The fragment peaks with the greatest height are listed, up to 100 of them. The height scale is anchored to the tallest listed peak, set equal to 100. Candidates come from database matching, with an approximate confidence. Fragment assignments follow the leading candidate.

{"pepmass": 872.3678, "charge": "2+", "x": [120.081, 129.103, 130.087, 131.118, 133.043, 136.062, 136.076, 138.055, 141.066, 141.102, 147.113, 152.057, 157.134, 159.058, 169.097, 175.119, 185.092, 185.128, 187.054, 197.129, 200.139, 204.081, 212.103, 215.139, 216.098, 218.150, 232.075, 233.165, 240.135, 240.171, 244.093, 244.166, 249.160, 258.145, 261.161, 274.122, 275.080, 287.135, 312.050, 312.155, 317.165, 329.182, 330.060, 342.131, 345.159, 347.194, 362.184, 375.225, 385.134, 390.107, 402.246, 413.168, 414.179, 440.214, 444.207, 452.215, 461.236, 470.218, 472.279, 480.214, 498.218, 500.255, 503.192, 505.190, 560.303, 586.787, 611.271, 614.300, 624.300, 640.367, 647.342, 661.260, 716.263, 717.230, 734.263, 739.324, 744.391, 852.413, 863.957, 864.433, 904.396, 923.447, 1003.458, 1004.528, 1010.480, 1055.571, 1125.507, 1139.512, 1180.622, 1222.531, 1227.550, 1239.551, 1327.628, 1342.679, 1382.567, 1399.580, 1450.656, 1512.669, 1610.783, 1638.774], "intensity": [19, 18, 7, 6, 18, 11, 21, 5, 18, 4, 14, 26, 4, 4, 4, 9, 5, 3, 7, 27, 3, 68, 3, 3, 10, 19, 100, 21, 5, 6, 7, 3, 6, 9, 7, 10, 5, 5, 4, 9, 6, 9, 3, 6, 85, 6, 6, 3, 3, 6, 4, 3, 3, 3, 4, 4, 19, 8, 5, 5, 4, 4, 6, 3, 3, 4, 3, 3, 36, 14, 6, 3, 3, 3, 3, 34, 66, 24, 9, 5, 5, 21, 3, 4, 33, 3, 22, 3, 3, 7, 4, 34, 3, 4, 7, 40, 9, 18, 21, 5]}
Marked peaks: y1 +K = 147.113 | y2 +A = 218.150 | y3 +E = 347.194 | y4 +N = 461.236 | y5 +Y = 624.300 | y6 +D = 739.324 | y7 +L = 852.413 | y8 +A = 923.447 | y9 +S = 1010.480 | y10 +D = 1125.507 | y11 +N = 1239.551 | y12 +C(+57.02) = 1399.580 | y13 +L = 1512.669 | b2 +C(+57.02)A = 232.075 | b3 +L = 345.159 | b4 +C(+57.02) = 505.190 | b6 +ND = 734.263 | y1-H2O = 129.103 | y1-NH3 = 130.087 | y2-H2O = 200.139 | y3-H2O = 329.182 | y4-NH3 = 444.207 | y11-NH3 = 1222.531 | y11-H2O²⁺ = 611.271 | y12-NH3 = 1382.567 | b6-NH3 = 717.230 | a1 = 133.043 | a2 = 204.081 | a3 = 317.165 | int(AL-CO) = 157.134 | int(AL) = 185.128 | int(NE-CO) = 216.098 | int(NE) = 244.093 | int(LC(+57.02)) = 274.122 | int(C(+57.02)N) = 275.080 | int(C(+57.02)ND) = 390.107 | int(LC(+57.02)ND) = 503.192 | imm(Y) = 136.076
Best candidate: C(+57.02)ALC(+57.02)NDSALDYNEAK
Chance of being right: 99%
Other possibilities: none found
Chemical formula: C70H110N20O28S2; Calculated monoisotopic mass: 1742.7240 Da; Precursor mass error: -1.7 ppm; Observed mass: 1742.721 Da; Peptide ends: one end was not made by the enzyme; Residues the ladder does not order: C1-A2

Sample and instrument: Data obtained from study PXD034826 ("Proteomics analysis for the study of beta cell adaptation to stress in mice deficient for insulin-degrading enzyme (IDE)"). Sample: Mus musculus. Sample details: strain: NOD; material: pancreatic islets. Enzyme: trypsin. For these measurements the instrument was timsTOF. Note that fragments of known charge are reported as if singly charged.